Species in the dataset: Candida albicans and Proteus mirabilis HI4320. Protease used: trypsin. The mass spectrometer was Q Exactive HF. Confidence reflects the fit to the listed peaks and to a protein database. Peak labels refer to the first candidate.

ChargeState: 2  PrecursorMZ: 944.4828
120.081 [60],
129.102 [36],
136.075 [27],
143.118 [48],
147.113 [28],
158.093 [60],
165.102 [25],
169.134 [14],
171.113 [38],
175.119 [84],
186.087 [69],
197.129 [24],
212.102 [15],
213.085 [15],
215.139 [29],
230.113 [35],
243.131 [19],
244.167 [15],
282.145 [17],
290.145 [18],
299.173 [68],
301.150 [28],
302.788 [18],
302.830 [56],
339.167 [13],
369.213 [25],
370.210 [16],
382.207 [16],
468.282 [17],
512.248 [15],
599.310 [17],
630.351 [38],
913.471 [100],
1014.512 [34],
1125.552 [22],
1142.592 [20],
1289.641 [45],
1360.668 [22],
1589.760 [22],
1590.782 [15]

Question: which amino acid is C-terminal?
Residue: arginine (R).

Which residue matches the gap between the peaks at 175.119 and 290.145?
Here the gap is 115.026, a match for aspartate (D) with its residue mass of 115.027.

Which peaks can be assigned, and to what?
immonium F 120.081
a2 158.093
y1 175.119
b2 186.087
IT-H2O internal 197.129
TQ-H2O internal 212.102
IT internal 215.139
TQ internal 230.113
EL internal 243.131
b3-NH3 282.145
y2 290.145
b3 299.173
TQA internal 301.150
b4-H2O 382.207
b6 599.310
y5 630.351
y8 913.471
y9 1014.512
y10-NH3 1125.552
y10 1142.592
y11 1289.641
y12 1360.668

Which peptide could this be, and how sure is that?
NAITQAFQTPGELNIDR
P(correct): 99%